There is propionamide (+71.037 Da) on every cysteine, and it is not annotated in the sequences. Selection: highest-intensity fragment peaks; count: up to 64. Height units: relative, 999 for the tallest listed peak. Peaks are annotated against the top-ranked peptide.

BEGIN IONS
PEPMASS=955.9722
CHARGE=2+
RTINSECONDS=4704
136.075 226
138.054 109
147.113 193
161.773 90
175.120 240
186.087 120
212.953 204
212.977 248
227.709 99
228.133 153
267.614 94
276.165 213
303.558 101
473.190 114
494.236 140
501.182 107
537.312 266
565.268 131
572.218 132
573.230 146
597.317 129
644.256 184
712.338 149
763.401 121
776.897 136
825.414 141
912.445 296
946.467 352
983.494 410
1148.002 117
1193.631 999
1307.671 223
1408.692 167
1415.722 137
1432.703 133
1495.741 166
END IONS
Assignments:
y1: 175.120
b2: 186.087
y2: 276.165
y3: 494.236
y4: 565.268
y10++: 597.317
y5: 712.338
y6: 825.414
y7: 912.445
y8: 983.494
y10: 1193.631
y11: 1307.671
y13: 1495.741
Assignment: GQETSTNPIASIFAW[Dioxidation]TR 0.90
Formula: C83H127N23O29 | Precursor error: +6.7 ppm | From protein: Isocitrate dehydrogenase [NADP] (IDH1, A0A140T8A5) | Organism: Bos taurus | Stretches of unproven order: G1-Q2, E3-T4, S5-T6, P8-I9

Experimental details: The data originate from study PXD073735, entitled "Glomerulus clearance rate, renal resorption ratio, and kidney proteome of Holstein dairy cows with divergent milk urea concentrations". The sample is from Bos taurus. Experimental condition: strain: German Holstein; material: kidney cortex and medulla; medium: total mixed ration, 15% crude protein. Cleaved with trypsin. Acquisition was done on Q Exactive HF.